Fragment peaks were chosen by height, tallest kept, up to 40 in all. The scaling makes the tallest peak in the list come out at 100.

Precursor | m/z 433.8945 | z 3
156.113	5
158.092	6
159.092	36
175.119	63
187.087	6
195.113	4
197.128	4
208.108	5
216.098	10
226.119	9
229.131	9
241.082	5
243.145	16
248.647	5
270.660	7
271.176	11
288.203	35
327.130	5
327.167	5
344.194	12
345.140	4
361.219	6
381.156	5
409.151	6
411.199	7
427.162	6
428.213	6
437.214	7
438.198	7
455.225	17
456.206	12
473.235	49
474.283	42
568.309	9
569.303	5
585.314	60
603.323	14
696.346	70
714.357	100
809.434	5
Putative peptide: KNTELE[Dehydrated]EWLR
Assignment confidence: 0.75
Alternative assignments: KNTELEE[Dehydrated]WLR (prob. 0.15)
These differ only in where the modification sits.
Peak labels for the first candidate:
y5	714.357
y5-H2O	696.346
y1	175.119
y4-H2O	585.314
b4	473.235
y3	474.283
imm(W)	159.092
y2	288.203
b4-H2O	455.225
b2	243.145
y4	603.323
b3	344.194
b4-NH3	456.206
y2-NH3	271.176
int NT	216.098
b5-H2O	568.309
b2-NH3	226.119
y3-NH3(2+)	229.131
y1-NH3	158.092
int E[Dehydrated]EW	427.162
int E[Dehydrated]EW-H2O	409.151
b3-NH3	327.167
y6-H2O	809.434
int NTE-H2O	327.130
int E[Dehydrated]E	241.082
int NTE	345.140

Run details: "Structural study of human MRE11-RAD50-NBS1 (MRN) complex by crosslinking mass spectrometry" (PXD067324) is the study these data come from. Organism of origin: Homo sapiens. MRN (Expi293F) with 80 bp dsDNA, ATP and ATM crosslinked with BS3, SDS-PAGE, in-gel trypsin digestion, C18 StageTips; EASY-nLC 1200 55 cm C18 column, Orbitrap Exploris 480 DDA top10, stepped HCD; xiSEARCH crosslink search. The sample: material: purified recombinant MRN complex with ATM and DNA; strain: Expi293F (expression host); treatment: BS3 crosslinking with 80 bp dsDNA, ATP and ATM; extract: in-gel trypsin digest. Proteolysis was carried out with trypsin. For these measurements the instrument was Orbitrap Exploris 480. Peaks come from MaxQuant's processed lists, in which most multiply charged fragments are given as 1+.